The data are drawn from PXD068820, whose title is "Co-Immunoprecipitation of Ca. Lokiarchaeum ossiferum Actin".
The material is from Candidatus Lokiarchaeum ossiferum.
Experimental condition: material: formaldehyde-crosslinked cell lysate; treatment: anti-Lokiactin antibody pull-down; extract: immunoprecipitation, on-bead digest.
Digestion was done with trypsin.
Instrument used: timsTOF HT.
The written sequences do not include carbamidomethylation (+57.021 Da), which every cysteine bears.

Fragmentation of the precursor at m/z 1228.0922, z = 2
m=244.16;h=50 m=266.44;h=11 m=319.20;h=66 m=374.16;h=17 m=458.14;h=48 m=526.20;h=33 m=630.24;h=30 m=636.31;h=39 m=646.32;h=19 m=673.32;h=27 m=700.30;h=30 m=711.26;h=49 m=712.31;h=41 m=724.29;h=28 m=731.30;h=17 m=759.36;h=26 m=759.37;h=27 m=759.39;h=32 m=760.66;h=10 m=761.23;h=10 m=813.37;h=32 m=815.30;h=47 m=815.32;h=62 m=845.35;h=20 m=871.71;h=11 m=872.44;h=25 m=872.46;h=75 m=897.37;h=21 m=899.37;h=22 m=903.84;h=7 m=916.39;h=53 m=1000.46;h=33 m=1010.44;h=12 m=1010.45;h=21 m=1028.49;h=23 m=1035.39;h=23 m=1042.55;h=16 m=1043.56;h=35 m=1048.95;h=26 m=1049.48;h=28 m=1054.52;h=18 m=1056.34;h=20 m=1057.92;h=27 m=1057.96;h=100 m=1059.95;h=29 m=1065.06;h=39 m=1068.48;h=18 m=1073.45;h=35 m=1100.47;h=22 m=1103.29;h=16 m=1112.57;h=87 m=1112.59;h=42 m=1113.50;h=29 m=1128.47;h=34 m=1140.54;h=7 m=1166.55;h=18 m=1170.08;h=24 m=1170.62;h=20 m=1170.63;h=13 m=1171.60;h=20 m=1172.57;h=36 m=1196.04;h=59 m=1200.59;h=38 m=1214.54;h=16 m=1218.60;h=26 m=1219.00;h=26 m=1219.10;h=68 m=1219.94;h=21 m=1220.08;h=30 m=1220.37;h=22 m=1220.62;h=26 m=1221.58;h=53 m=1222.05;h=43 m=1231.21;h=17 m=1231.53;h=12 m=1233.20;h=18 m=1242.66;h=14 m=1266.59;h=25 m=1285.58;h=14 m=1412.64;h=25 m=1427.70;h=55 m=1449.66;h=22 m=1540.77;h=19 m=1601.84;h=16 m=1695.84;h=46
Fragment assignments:
244.16 → y2
630.24 → b6
759.36 → y7
815.32 → b8
872.44 → y8
897.37 → b9-NH3
1010.45 → b10-NH3
1043.56 → y9
1171.60 → y10
1219.10 → precursor-H2O++
1242.66 → y11
1412.64 → b14
Sequence: DDPSQSANVLGEAQK(+43.01)LNDSQAPK
ID confidence: weak, 40%
Measured neutral mass: 2454.170 Da